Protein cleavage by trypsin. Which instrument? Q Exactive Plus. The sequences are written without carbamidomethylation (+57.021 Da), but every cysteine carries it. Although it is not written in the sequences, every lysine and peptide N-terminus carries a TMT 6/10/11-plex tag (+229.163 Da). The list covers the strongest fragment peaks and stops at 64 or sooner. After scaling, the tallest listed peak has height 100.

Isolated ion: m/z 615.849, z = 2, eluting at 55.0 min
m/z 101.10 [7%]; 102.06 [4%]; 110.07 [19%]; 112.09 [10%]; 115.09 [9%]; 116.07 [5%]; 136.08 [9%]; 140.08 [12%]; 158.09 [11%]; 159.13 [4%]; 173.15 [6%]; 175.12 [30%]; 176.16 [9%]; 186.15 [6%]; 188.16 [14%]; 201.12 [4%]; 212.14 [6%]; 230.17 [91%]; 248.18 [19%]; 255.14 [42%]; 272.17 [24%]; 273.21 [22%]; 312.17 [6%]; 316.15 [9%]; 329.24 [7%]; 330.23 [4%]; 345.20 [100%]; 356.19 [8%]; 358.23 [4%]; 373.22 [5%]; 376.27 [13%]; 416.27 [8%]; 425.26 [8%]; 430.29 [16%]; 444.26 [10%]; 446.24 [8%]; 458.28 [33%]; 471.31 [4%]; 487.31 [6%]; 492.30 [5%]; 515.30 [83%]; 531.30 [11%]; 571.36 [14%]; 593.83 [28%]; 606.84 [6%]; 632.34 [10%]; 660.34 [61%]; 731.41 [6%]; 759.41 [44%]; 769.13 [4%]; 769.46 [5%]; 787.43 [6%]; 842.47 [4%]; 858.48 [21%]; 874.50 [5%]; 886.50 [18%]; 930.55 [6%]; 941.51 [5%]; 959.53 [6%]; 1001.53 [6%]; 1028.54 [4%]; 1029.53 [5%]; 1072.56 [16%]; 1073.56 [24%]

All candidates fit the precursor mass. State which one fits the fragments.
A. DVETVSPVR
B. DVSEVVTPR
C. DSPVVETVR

Chosen: B (DVSEVVTPR). b and y ions that find a matching peak: 6 for A, 13 for B and 3 for C.

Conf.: near certain
Fragment annotation: 102.06 -> immonium E, 112.09 -> immonium R-NH3, 158.09 -> y1-NH3, 175.12 -> y1, 201.12 -> int VT, 230.17 -> whole tag, 255.14 -> y2-NH3, 272.17 -> y2, 316.15 -> int VSE, 345.20 -> b1, 356.19 -> y3-NH3, 373.22 -> y3, 416.27 -> a2, 444.26 -> b2, 531.30 -> b3, 571.36 -> y5, 606.84 -> parent-H2O^2, 632.34 -> a4, 660.34 -> b4, 731.41 -> a5, 759.41 -> b5, 787.43 -> y7, 858.48 -> b6, 886.50 -> y8, 941.51 -> b7-H2O, 959.53 -> b7